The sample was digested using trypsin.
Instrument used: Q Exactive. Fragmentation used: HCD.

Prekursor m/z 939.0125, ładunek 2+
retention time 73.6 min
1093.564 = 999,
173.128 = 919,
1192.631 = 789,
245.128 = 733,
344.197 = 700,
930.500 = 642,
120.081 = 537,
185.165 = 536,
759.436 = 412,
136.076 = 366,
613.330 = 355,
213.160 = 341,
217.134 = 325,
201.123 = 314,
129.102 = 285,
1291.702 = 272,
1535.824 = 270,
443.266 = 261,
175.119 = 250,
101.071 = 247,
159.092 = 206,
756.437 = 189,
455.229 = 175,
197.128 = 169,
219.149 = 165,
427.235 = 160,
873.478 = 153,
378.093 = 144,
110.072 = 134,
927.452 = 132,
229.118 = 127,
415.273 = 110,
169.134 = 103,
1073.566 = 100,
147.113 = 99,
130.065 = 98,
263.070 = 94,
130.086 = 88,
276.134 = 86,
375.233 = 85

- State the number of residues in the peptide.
  17 residues long.

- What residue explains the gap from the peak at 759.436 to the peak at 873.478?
  Subtraction gives 114.042, which matches the residue mass of asparagine (N) (114.043).

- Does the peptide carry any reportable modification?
  The answer is no.

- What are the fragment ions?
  {"175.119": "y1", "375.233": "y3", "759.436": "y7", "873.478": "y8", "930.500": "y9", "1093.564": "y10", "1192.631": "y11", "1291.702": "y12", "1535.824": "y14", "213.160": "b2", "185.165": "a2", "173.128": "int. SL-CO", "201.123": "int. SL", "217.134": "int. PF-CO", "245.128": "int. PF", "344.197": "int. PFV", "443.266": "int. PFVV", "120.081": "immonium F", "136.076": "immonium Y"}

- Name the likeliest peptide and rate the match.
  VIEPFVVYGNPSLSSIR
Chance of being right: 99%

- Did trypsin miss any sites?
  None.